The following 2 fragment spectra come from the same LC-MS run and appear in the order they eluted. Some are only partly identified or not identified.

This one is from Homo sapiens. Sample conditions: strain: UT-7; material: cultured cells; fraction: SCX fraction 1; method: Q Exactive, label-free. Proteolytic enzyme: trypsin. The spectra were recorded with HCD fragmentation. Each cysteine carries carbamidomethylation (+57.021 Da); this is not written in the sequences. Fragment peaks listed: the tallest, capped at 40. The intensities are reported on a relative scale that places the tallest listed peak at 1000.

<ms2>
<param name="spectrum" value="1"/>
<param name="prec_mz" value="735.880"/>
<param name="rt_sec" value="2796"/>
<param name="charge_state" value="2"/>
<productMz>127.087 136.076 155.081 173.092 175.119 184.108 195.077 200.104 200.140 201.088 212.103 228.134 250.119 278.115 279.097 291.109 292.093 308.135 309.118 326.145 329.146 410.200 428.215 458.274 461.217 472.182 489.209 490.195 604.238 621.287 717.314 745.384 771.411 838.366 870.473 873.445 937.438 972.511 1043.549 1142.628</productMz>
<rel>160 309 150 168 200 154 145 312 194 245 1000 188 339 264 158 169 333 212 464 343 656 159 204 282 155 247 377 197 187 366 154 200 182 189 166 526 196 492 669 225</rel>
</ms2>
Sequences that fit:
  AQ[+0.9840]QVAVQEQEIAR, probability 85%
  AQQ[+0.9840]VAVQEQEIAR, probability 10%
The site of the modification is ambiguous.
PTMs: deamidation on Q2 | Backbone bonds with an ion: 7 of 12 | Residues whose order the peaks leave open: A1-Q2, E8-A12
Matched peaks for the leading candidate: a2 173.092 | y1 175.119 | b2 201.088 | b3 329.146 | b4-H2O 410.200 | b4 428.215 | y6 745.384 | y7 873.445 | y8 972.511 | y9 1043.549 | y10 1142.628

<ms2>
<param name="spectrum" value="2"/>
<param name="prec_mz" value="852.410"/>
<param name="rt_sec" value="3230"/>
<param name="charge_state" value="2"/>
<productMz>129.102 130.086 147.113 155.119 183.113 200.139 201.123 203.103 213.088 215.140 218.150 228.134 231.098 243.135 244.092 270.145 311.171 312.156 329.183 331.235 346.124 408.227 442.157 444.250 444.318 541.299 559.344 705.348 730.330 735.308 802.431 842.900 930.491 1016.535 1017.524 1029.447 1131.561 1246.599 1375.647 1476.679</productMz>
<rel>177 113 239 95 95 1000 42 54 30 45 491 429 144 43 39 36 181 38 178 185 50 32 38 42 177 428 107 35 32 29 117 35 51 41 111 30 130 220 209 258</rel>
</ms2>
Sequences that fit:
  NLTEDNSQNQ[+0.9840]DLIAK, probability 50%
  NLTEDNSQN[+0.9840]QDLIAK, probability 45%
The site of the modification is ambiguous.
Matched peaks for the leading candidate: y1-H2O 129.102 | y1-NH3 130.086 | y1 147.113 | a2 200.139 | y2-NH3 201.123 | internal-TE-CO 203.103 | internal-TE-H2O 213.088 | internal-LT 215.140 | y2 218.150 | b2 228.134 | internal-TE 231.098 | internal-NQ[+0.9840] 244.092 | b3-H2O 311.171 | b3-NH3 312.156 | b3 329.183 | y3 331.235 | internal-TED 346.124 | y4 444.318 | y5 559.344 | y13-NH3^2 730.330 | y7 802.431 | y8 930.491 | y9 1017.524 | y10 1131.561 | y11 1246.599 | y12 1375.647 | y13 1476.679